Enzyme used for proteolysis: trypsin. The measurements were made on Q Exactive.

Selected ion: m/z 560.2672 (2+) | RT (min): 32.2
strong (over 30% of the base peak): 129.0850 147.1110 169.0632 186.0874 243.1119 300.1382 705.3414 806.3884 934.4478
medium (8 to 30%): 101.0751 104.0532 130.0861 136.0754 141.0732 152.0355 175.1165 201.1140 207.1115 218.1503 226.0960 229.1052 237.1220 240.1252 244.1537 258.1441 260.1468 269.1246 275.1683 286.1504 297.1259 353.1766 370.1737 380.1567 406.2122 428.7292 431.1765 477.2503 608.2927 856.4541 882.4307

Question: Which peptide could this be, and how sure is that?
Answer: GQGATPMAMQK - 0.99

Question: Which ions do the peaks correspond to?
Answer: imm M at 104.0532, y1-NH3 at 130.0861, y1 at 147.1110, b2-NH3 at 169.0632, b2 at 186.0874, b3 at 243.1119, y2-NH3 at 258.1441, y2 at 275.1683, internal-PMA at 300.1382, y6^2+ at 353.1766, y3 at 406.2122, internal-PMAM at 431.1765, y4 at 477.2503, y5 at 608.2927, y6 at 705.3414, y7 at 806.3884, y9 at 934.4478

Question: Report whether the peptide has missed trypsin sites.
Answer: No missed sites.

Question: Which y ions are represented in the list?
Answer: y1, y2, y3, y4, y5, y6, y7 and y9.

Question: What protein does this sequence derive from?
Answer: Vinculin (VCL, P12003), residues 342 to 352.